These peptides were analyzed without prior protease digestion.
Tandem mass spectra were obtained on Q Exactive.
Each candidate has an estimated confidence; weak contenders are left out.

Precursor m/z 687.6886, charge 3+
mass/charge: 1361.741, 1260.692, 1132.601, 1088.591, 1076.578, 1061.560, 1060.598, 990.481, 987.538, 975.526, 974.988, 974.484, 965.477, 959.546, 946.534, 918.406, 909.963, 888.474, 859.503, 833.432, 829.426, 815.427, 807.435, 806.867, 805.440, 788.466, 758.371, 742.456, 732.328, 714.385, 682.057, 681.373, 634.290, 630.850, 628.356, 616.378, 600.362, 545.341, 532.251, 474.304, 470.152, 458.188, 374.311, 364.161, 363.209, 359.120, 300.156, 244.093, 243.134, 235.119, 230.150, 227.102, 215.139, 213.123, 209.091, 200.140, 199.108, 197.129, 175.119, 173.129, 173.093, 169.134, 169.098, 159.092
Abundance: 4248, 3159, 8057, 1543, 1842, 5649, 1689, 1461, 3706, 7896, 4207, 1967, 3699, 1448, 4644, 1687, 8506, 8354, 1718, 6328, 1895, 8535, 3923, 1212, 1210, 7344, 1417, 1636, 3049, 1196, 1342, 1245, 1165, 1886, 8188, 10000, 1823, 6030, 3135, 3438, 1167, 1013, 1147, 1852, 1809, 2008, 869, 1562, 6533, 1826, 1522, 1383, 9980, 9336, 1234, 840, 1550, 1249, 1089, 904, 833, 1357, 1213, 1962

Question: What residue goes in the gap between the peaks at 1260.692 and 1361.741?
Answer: The difference is 101.049, which corresponds to threonine (T), residue mass 101.048.

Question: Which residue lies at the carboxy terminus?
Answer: Arginine (R).

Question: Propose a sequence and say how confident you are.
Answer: IEGGEDVTKADSATAAASVIR - almost certain, 99%

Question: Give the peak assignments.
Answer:
616.378 y6
215.139 a2
909.963 y19(2+)
1132.601 y12
788.466 y8
243.134 b2
545.341 y5
1061.560 y11
946.534 y10
1361.741 y14
974.988 y20(2+) isotope
965.477 y20-H2O(2+)
474.304 y4
1260.692 y13
359.120 int(GGED)
974.484 y20(2+)
630.850 y13(2+)
859.503 y9
244.093 int(EGG)
230.150 int(TK)
681.373 y14(2+)
175.119 y1
300.156 b3
200.140 int(KA)
173.093 int(AT)